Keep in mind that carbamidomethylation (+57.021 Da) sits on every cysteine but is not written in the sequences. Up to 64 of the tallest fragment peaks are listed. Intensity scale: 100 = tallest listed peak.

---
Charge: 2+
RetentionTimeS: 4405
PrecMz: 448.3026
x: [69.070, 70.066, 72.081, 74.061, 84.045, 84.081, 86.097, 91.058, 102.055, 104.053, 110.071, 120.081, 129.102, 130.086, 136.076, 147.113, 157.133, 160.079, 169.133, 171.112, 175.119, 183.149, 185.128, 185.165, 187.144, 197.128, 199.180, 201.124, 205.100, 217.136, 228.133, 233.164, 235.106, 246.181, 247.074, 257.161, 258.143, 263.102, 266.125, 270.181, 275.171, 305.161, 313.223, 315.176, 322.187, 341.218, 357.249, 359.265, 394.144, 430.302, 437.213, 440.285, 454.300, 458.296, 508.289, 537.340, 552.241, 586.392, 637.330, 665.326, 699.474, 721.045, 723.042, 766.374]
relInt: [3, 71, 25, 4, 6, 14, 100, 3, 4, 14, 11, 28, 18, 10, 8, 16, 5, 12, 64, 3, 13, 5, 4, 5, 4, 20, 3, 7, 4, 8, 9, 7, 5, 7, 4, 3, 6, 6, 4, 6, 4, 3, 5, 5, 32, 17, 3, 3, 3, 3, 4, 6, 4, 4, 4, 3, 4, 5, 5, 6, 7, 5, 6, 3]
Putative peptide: PVIGVAIVK (85%); else none of these (15%)
Modifications: none | Calculated mass: 894.5902 Da | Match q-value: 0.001 | Measured neutral mass: 894.591 Da
Assigned peaks: imm. L/I = 86.097, imm. P = 70.066, a2 = 169.133, imm. V = 72.081, b2 = 197.128, y1-H2O = 129.102, internal IGVA = 341.218, y1 = 147.113, imm. K-NH3 = 84.081, y1-NH3 = 130.086, internal GVA = 228.133, y2 = 246.181, y7 = 699.474, internal VIG = 270.181, internal AI-CO = 157.133, y6 = 586.392, internal AI = 185.128, y4 = 430.302, y3 = 359.265, internal IG = 171.112, b6 = 537.340

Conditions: Organism of origin: Schistosoma mansoni. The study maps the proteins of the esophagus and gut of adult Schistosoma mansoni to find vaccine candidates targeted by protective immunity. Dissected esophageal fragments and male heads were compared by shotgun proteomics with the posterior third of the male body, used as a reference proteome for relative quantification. Proteins were digested with trypsin.